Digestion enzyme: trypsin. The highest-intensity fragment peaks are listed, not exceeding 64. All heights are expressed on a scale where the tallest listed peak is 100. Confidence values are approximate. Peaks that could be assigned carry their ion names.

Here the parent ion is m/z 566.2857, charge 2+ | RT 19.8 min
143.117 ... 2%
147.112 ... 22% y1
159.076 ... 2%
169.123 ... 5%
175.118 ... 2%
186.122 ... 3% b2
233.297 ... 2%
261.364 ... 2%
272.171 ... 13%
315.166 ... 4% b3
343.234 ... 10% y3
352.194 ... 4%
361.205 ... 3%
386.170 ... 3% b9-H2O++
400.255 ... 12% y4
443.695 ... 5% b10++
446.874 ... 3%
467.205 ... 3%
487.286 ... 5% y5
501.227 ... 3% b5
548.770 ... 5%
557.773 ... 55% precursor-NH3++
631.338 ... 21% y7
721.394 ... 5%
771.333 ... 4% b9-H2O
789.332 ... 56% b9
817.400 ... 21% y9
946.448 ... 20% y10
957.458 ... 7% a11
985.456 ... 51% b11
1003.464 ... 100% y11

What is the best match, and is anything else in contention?
KGEGEGSSGPVK
Match confidence: 0.99